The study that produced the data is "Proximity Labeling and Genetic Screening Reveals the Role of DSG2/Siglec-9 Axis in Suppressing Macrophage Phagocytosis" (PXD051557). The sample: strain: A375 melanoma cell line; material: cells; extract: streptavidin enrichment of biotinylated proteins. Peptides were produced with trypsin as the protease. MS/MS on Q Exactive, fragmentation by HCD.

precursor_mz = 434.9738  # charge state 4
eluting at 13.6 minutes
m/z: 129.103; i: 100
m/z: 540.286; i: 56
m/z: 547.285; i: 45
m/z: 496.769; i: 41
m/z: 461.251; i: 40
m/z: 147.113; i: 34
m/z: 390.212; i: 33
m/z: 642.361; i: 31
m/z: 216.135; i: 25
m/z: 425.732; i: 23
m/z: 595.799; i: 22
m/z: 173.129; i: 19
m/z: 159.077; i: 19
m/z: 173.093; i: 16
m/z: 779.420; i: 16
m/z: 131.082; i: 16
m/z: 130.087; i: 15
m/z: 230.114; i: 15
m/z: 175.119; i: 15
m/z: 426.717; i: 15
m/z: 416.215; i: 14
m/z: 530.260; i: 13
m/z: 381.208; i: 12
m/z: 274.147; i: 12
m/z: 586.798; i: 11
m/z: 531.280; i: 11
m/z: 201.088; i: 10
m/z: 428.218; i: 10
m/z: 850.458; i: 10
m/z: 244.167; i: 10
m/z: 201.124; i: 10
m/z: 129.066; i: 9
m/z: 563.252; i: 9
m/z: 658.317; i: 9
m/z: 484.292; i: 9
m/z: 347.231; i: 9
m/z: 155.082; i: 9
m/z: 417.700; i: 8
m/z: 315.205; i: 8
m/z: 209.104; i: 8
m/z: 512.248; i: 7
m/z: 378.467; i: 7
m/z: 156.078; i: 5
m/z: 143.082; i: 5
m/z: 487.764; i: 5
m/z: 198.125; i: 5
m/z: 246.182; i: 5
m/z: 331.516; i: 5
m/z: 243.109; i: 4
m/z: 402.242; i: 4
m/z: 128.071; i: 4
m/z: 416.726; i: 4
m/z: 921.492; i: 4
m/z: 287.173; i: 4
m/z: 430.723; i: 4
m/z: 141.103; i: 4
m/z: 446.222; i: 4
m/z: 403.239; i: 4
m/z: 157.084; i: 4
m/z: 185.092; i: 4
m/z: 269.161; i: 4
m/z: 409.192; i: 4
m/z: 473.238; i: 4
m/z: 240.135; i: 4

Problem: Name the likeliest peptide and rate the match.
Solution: {"SKAEGGQSAAAHSAHTVK": "high"}

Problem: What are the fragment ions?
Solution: 129.103 -> y1-H2O | 130.087 -> y1-NH3 | 131.082 -> int. SA-CO | 143.082 -> int. AA | 147.113 -> y1 | 159.077 -> int. SA | 173.093 -> int. AE-CO | 173.129 -> int. TV-CO | 198.125 -> b2-H2O | 201.088 -> int. AE | 201.124 -> int. TV | 209.104 -> int. AH | 216.135 -> b2 | 230.114 -> int. SAA | 243.109 -> int. GGQ | 246.182 -> y2 | 269.161 -> b3-H2O | 287.173 -> b3 | 331.516 -> y10^3 | 347.231 -> y3 | 381.208 -> y7-H2O^2 | 390.212 -> y7^2 | 416.215 -> b4 | 416.726 -> y8-H2O^2 | 425.732 -> y8^2 | 461.251 -> y9^2 | 473.238 -> b5 | 484.292 -> y4 | 487.764 -> y10-H2O^2 | 496.769 -> y10^2 | 512.248 -> b6-H2O | 530.260 -> b6 | 531.280 -> y11-H2O^2 | 540.286 -> y11^2 | 595.799 -> y12-NH3^2 | 642.361 -> y6 | 658.317 -> b7 | 779.420 -> y7 | 850.458 -> y8 | 921.492 -> y9

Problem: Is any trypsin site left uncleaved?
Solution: It contains 1, located after K2.

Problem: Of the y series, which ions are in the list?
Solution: y1, y2, y3, y4, y6, y7, y8, y9, y10 and y11.